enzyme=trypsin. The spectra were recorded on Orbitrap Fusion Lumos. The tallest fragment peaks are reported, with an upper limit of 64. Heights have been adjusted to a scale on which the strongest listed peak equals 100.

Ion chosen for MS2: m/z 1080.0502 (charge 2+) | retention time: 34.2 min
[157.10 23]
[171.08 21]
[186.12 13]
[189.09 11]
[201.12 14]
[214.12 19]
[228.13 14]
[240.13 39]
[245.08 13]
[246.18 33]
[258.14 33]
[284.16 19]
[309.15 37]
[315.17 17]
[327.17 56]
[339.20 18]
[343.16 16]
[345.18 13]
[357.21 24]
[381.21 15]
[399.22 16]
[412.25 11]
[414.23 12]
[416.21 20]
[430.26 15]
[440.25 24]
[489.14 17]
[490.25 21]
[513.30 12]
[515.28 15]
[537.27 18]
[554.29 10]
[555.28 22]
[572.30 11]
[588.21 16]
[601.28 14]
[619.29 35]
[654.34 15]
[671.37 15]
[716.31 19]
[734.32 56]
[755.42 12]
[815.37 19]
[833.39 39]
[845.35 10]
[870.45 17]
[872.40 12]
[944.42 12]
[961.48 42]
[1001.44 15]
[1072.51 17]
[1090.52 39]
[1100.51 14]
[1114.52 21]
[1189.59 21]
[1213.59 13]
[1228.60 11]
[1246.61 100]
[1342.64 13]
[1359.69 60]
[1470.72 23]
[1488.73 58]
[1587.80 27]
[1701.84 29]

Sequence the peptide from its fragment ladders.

A neutral mass of 2158.086 Da follows from the precursor at m/z 1080.0502 with charge 2+.

The y series goes from the C-terminus, and its starting value is water plus a proton (19.018):
y2 246.18: +227.16 = maybe K + V; order not shown
y4 490.25: +244.07 = maybe D + E, or M(+15.99) + P; order not shown
y5 619.29: +129.04 = E
y6 734.32: +115.03 = D
y7 833.39: +99.07 = V
y8 961.48: +128.09 = K
y9 1090.52: +129.04 = E
y10 1189.59: +99.07 = V
y11 1246.61: +57.02 = G
y12 1359.69: +113.08 = L/I
y13 1488.73: +129.04 = E
y14 1587.80: +99.07 = V
y15 1701.84: +114.04 = N
From the final y ion to the whole peptide (MH+): 457.25 = an open gap

b ions in order from the N-terminus, measured from a proton (1.007):
b? 157.10: +156.09 = maybe R, or G + V; order not shown
b? 258.14: +101.04 = T
b? 345.18: +87.04 = S
b? 572.30: +227.12 = maybe A + R, or L/I + N, or Q + V; order not shown
b? 671.37: +99.07 = V

Joining the ladders at b 345.18 and y 1701.84: 113.08 = L/I

The steps fix [gap 156.09]TSLNVELGVEKVDE[gap 244.07][gap 227.16], where a mass stands for residues that they leave open. Leu and Ile weigh the same, so both are written L.

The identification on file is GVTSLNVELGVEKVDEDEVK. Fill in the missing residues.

156.09 = GV (calculated 156.090)
244.07 = DE (calculated 244.070)
227.16 = VK (calculated 227.163)
The peptide's calculated mass is 2158.101 Da.

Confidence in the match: 99%
Interpreted peaks: y2 at 246.18, y4 at 490.25, y5 at 619.29, y6 at 734.32, y7 at 833.39, y8 at 961.48, y9 at 1090.52, y10 at 1189.59, y11 at 1246.61, y12 at 1359.69, y13 at 1488.73, y14 at 1587.80, y15 at 1701.84, b2 at 157.10, b3 at 258.14, b4 at 345.18, b6 at 572.30, b7 at 671.37, y3-H2O at 357.21, y5-H2O at 601.28, y6-H2O at 716.31, y7-H2O at 815.37, y9-H2O at 1072.51, y11-H2O at 1228.60, y13-H2O at 1470.72, b3-H2O at 240.13, b4-H2O at 327.17, b5-H2O at 440.25, b6-H2O at 554.29, b6-NH3 at 555.28, b7-NH3 at 654.34, int. TS-H2O at 171.08, int. NV-CO at 186.12, int. TS at 189.09, int. VT at 201.12, int. NV at 214.12, int. LN at 228.13, int. DE at 245.08, int. SLN at 315.17, int. NVE at 343.16, int. VELG at 399.22, int. SLNV at 414.23, int. TSLN at 416.21, int. DEDE at 489.14